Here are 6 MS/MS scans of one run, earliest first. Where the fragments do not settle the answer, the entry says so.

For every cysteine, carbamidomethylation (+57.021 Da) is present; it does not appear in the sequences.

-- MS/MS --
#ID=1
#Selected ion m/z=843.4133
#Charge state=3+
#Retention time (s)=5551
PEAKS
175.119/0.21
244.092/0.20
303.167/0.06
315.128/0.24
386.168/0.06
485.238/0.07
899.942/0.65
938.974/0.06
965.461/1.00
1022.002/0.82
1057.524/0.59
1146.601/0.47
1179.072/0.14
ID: VADQALMCVQQHPVHSHLVSDR isolated at M+1
Assignment confidence: high, 90%
Peak labels: 175.119: y1, 244.092: int DQ, 315.128: int ADQ, 386.168: int ADQA, 485.238: b5, 899.942: y15 2+, 965.461: y16 2+, 1022.002: y17 2+, 1057.524: y18 2+, 1146.601: y10, 1179.072: y20 2+

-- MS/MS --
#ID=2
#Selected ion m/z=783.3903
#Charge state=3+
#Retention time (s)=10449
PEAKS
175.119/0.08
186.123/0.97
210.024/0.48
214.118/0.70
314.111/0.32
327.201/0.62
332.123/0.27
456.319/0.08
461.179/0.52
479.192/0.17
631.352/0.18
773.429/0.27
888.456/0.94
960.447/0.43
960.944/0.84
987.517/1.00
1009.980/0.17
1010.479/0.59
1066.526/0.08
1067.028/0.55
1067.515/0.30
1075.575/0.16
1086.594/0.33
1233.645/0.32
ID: NVLVYDDAGDHAGLQAAEFIAR isolated at M+3
Assignment confidence: low, 60%
Peak labels: 175.119: y1, 186.123: a2, 214.118: b2, 327.201: b3, 888.456: y8-NH3, 960.447: y18 2+, 960.944: y18 2+ M+1, 1009.980: y19 2+, 1010.479: y19 2+ M+1, 1066.526: y20 2+, 1067.028: y20 2+ M+1

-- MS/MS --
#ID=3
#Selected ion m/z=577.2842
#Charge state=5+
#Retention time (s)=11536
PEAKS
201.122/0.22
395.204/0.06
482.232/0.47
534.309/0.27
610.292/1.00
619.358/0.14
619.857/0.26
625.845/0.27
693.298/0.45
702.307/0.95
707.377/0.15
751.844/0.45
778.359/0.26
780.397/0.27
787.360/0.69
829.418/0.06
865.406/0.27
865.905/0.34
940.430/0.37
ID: EPFRHHSYFSDVAVGVICGLGASGYR isolated at M+1
Assignment confidence: high, 90%
Peak labels: 395.204: y3, 482.232: y4, 610.292: y6, 693.298: b11-H2O 2+, 702.307: b11 2+, 751.844: b12 2+, 778.359: b13-H2O 2+, 780.397: y8, 787.360: b13 2+, 865.406: b15 2+, 865.905: b15 2+ M+1, 940.430: y9

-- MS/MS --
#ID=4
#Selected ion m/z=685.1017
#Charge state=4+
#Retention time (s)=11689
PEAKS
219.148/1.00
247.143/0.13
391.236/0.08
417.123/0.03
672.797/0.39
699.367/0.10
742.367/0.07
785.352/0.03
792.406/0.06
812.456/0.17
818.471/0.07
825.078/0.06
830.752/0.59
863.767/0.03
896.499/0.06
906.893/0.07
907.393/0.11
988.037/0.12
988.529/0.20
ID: FVDADDVDSHGTEILLLDLREHVK isolated at M+1
Assignment confidence: high, 90%
Peak labels: 219.148: a2, 247.143: b2, 391.236: y6 2+, 417.123: int DADD, 742.367: b20 3+, 792.406: y21 3+, 818.471: y14 2+, 830.752: y22 3+, 863.767: y23 3+, 896.499: y7, 988.037: y17 2+

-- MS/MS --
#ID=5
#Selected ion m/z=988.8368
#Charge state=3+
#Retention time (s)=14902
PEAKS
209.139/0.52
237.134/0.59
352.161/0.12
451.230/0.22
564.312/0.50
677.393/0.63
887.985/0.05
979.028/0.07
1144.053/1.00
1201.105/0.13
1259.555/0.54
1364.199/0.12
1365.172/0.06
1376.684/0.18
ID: HVDVLIPVYN(+0.98)GLHETLECINSALEAR isolated at M+1
Assignment confidence: low, 60%
Peak labels: 209.139: a2, 237.134: b2, 352.161: b3, 451.230: b4, 564.312: b5, 677.393: b6, 1144.053: y20 2+, 1376.684: y12

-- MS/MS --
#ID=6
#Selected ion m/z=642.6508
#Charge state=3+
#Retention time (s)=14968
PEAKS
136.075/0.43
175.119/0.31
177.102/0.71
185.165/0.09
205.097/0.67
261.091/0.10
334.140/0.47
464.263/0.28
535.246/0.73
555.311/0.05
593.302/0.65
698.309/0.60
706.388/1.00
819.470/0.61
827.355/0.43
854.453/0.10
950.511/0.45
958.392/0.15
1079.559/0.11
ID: LVQDVLADLMEYGTSDR isolated at M+1
Assignment confidence: high, 90%
Peak labels: 136.075: immonium Y, 175.119: y1, 185.165: a2, 261.091: int ME, 535.246: y5, 555.311: b5, 698.309: y6, 827.355: y7, 854.453: b8, 950.511: b9-NH3, 958.392: y8

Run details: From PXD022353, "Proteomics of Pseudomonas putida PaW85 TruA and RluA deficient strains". Taxon: Pseudomonas putida KT2440. Protease: trypsin. Note that the instrument was LTQ Orbitrap XL.